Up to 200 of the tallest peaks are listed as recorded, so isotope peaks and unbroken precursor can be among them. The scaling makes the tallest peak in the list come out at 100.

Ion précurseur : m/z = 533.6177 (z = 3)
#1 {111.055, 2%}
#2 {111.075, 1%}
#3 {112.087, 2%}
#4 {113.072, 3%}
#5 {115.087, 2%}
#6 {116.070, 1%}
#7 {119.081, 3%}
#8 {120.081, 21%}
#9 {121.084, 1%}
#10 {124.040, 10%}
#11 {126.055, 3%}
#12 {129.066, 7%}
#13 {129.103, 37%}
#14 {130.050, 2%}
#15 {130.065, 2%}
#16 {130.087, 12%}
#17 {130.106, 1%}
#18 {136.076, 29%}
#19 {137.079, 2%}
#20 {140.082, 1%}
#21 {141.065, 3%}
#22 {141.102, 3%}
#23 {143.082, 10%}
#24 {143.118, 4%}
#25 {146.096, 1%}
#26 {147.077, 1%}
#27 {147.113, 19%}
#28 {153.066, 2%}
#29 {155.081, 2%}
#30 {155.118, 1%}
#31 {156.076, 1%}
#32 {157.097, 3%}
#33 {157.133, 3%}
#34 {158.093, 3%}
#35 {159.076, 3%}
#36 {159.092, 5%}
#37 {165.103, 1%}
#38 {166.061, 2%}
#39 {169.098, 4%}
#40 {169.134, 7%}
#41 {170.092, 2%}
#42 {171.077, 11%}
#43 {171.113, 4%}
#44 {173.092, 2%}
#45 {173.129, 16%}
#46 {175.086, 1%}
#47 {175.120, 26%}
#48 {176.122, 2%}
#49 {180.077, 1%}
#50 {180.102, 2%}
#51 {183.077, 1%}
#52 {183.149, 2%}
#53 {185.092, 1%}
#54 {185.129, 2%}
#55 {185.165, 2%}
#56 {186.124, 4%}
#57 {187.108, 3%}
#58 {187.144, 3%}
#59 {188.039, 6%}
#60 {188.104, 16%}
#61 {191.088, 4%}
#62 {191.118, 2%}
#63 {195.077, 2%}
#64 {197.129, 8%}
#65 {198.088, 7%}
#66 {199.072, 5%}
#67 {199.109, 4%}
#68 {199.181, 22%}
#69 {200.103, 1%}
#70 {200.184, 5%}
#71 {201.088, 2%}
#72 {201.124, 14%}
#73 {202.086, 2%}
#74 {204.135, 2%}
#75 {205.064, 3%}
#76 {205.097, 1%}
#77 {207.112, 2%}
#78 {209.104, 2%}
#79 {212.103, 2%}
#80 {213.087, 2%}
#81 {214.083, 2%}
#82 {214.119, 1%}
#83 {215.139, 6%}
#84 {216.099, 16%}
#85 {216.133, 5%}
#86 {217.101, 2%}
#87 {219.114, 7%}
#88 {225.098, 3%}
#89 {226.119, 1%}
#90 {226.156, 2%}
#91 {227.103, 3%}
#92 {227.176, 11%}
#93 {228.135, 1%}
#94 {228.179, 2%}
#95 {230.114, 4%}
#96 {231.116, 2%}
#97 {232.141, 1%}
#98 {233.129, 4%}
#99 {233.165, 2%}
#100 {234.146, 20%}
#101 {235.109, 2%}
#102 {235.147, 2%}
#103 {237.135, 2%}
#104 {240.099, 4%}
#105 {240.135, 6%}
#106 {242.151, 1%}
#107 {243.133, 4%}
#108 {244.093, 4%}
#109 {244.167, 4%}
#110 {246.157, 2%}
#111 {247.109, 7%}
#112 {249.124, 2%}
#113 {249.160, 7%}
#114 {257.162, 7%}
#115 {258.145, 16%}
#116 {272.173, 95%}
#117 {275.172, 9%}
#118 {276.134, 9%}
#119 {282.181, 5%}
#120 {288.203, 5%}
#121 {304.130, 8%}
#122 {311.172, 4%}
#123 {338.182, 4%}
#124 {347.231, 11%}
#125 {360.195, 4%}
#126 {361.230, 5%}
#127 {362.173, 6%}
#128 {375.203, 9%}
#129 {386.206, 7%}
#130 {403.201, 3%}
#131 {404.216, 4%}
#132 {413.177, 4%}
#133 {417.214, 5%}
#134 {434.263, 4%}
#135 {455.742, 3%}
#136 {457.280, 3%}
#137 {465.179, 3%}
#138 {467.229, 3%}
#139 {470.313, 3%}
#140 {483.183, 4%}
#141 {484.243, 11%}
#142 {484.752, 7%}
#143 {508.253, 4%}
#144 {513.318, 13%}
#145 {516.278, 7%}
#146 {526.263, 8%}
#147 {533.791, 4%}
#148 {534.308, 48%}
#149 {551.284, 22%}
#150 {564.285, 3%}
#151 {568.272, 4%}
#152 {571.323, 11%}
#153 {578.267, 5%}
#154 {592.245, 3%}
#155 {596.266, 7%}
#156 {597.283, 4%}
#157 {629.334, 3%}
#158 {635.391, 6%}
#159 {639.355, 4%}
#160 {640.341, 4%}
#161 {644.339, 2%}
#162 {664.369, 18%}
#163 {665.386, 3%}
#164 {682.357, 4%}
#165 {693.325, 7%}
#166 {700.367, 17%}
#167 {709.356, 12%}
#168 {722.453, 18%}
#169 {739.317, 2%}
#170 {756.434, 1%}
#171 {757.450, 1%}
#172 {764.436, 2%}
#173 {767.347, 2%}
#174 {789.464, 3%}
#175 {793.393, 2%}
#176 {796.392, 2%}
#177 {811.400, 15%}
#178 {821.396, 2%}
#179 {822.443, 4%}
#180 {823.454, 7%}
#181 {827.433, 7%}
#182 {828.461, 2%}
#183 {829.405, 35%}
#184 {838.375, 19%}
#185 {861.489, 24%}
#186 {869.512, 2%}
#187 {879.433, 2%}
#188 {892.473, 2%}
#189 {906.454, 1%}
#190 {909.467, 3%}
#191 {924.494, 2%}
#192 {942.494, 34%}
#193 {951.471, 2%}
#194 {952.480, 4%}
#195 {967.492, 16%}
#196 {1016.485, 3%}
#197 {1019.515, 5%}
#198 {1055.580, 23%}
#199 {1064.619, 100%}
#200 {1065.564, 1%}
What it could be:
- NTQSILLEESHLSK - 0.99
Chemical formula: C68H115N19O25
Precursor mass error: +0.1 ppm
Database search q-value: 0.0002
Observed mass: 1597.831 Da
Fragment assignments: y1-H2O (129.103), y1-NH3 (130.087), y1 (147.113), a2 (188.104), b2-H2O (198.088), b2-NH3 (199.072), b2 (216.099), y2-H2O (216.133), b2 isotope (217.101), y2 (234.146), y2 isotope (235.147), SHL internal (338.182), y3 (347.231), b4-H2O (413.177), ESHL internal (467.229), EESH internal (483.183), b5-H2O (526.263), y5 (571.323), b6-H2O (639.355), y6-H2O (682.357), y6 (700.367), y7-H2O (811.400), y7 (829.405), y8 (942.494), y9 (1055.580)

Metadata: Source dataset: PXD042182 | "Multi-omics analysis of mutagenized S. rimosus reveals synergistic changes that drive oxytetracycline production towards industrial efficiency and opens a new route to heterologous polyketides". The biological source of the sample is Streptomyces rimosus subsp. rimosus. Experimental condition: material: cells. The digesting enzyme was trypsin. MS instrument: Q Exactive HF. The software merged each recognised isotope cluster into one peak at charge 1.